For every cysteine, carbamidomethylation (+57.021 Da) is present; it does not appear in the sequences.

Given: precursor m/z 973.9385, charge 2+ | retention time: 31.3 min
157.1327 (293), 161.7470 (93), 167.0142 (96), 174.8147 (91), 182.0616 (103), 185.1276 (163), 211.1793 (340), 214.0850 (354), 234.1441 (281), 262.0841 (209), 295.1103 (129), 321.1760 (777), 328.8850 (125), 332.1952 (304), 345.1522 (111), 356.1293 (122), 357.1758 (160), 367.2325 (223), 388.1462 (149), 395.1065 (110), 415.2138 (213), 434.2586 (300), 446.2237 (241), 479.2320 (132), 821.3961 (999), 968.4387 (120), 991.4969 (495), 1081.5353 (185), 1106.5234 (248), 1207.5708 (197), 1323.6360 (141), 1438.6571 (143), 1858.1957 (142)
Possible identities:
1) AIFM(+15.99)NM(+15.99)TDGIGSNEISSK (prob. 99%)
Molecular formula: C80H131N21O31S2
Precursor mass error: -7.0 ppm
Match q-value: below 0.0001
Taxon: Flavobacterium johnsoniae
Measured neutral mass: 1945.862 Da
Stretches of unproven order: A1-I2, N5-M6, G9-I10, G11-E14, S17-K18
Matched peaks:
157.1327 293 a2
161.7470 93 ?
167.0142 96 ?
174.8147 91 ?
182.0616 103 ?
185.1276 163 b2
211.1793 340 ?
214.0850 354 ?
234.1441 281 y2
262.0841 209 internal M(+15.99)N
295.1103 129 internal FM(+15.99)
321.1760 777 y3
328.8850 125 ?
332.1952 304 b3
345.1522 111 ?
356.1293 122 ?
357.1758 160 internal NEI
367.2325 223 ?
388.1462 149 internal GSNE
395.1065 110 ?
415.2138 213 ?
434.2586 300 y4
446.2237 241 ?
479.2320 132 b4
821.3961 999 y8
968.4387 120 ?
991.4969 495 y10
1081.5353 185 ?
1106.5234 248 y11
1207.5708 197 y12
1323.6360 141 ?
1438.6571 143 ?
1858.1957 142 ?

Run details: Origin (species): Flavobacterium johnsoniae UW101. Recorded for this sample: strain: UW101; material: soluble fraction; extract: SDS-PAGE gel bands, trypsin digest. Digestion protease: trypsin. Instrument for these spectra: Orbitrap Fusion Lumos.